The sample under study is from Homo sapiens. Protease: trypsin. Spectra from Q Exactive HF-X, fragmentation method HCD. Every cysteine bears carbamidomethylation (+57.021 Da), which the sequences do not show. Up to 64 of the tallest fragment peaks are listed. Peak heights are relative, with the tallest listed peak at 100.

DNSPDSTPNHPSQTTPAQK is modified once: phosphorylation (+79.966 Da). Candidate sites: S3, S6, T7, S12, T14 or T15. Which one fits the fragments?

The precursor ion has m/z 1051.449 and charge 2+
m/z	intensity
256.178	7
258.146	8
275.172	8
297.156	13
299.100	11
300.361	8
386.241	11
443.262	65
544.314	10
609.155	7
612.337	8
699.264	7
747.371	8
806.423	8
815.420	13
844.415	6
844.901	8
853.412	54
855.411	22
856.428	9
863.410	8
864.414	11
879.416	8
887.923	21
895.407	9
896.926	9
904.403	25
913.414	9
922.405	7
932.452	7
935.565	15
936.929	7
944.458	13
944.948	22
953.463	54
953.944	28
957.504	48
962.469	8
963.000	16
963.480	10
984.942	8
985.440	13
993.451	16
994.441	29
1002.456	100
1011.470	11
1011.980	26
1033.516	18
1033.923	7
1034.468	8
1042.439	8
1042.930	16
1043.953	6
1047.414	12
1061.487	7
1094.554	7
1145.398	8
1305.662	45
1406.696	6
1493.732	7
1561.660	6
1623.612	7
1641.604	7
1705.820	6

The modification is placed on S3, which gives DNS[Phospho]PDSTPNHPSQTTPAQK. Compatible with y14²⁺ at 747.371, y16²⁺ at 853.412 and y14 at 1493.732: S3. Not compatible: S6. Localization to S3 is in line with y14²⁺ at 747.371, y16²⁺ at 853.412 and y14 at 1493.732; localization to T7 is not. Compatible with y16²⁺ at 853.412, y9 at 957.504 and y12 at 1305.662: S3. Not compatible: S12.

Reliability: high, 99%
Marked peaks:
mz,ion
258.146,y2-NH3
275.172,y2
297.156,PAQ internal
299.100,b3-H3PO4
443.262,y4
544.314,y5
609.155,b5
699.264,b7-H3PO4
747.371,y14²⁺
844.415,y16-H2O²⁺
844.901,y16-NH3²⁺
853.412,y16²⁺
887.923,y17-H3PO4²⁺
944.948,y18-H3PO4²⁺
957.504,y9
984.942,y18-H2O²⁺
985.440,y18-H2O²⁺ M+1
1002.456,prec-H3PO4²⁺
1042.439,prec-H2O²⁺
1042.930,prec-NH3²⁺
1047.414,b10-H3PO4
1094.554,y10
1145.398,b10
1305.662,y12
1406.696,y13
1493.732,y14
1561.660,b15-H3PO4
1641.604,b15-H2O
1705.820,y16